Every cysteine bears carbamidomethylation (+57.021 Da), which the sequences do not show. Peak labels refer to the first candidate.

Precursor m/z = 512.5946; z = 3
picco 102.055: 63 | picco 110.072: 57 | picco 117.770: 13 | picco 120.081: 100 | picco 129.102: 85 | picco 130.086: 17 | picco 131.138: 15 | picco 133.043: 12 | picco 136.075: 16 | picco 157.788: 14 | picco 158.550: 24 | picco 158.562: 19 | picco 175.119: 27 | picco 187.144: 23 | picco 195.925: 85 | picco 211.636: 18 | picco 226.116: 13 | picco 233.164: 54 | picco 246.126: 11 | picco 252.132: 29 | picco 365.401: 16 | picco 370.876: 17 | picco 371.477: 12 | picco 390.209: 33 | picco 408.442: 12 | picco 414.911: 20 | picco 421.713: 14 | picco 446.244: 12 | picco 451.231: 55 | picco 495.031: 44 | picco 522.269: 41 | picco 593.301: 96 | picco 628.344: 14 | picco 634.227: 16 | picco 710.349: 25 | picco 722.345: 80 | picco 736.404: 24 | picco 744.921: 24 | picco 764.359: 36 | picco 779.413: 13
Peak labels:
120.081,F immonium
593.301,y5
722.345,y6
102.055,E immonium
451.231,y3
522.269,y4
175.119,y1
710.349,y12-17^2
226.116,y3^2
Best hit: VQKDETLEAAFER
Confidence: probable, 90%
Modified residues: none | Molecular formula: C66H106N18O24 | Calculated mass: 1534.7627 Da | Bonds covered: 5 of 12 | Protein match: GDP-mannose mannosyl hydrolase (gmm, P65552) | Position in protein: 52-64 | Species: Escherichia coli | Observed mass: 1534.762 Da | Residues the ladder does not order: V1-L7, F11-E12

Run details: Sample source (organism): Escherichia coli. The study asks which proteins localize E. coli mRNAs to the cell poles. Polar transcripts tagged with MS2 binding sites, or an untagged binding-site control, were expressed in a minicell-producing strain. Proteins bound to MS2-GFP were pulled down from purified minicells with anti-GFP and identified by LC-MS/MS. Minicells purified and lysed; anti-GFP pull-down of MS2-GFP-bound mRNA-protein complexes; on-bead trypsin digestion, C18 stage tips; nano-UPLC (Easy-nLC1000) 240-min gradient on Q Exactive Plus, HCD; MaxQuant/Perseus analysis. The sample: strain: chi1488 (minicell-producing); material: minicells (cell poles); extract: anti-GFP pull-down of MS2-GFP-bound RNA, on-bead tryptic digest. Enzyme used for proteolysis: trypsin. Measurements were performed with Q Exactive Plus as the instrument. Note that fragments of known charge are reported as if singly charged.